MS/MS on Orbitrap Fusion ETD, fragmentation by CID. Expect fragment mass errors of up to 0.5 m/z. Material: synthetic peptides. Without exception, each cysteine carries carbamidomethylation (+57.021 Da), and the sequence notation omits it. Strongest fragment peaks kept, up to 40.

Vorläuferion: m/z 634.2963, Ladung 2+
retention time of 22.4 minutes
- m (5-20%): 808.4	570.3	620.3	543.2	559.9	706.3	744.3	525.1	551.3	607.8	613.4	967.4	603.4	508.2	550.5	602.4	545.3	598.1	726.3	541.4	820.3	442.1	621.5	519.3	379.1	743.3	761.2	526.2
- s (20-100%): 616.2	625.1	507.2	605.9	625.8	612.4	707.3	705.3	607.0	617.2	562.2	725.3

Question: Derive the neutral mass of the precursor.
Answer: 1266.578 Da, the result of (m/z minus 1.00728) times 2.

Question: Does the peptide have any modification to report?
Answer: No reportable modification.

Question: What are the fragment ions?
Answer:
m/z 379.1: y3
m/z 442.1: b4-18
m/z 507.2: y4
m/z 508.2: y4 13C
m/z 543.2: b5-18
m/z 620.3: y5
m/z 625.1: p-18(2+)
m/z 707.3: y6
m/z 743.3: b7-18
m/z 744.3: b7-17
m/z 761.2: b7
m/z 808.4: y7

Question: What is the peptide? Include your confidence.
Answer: EDNTTSIKTQM
Estimated confidence: near certain
Lower-ranked matches: none in contention

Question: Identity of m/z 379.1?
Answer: That's y3 at m/z 379.1, in other words the last 3 residues (TQM), charge 1+.

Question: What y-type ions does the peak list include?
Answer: y3, y4, y5, y6 and y7.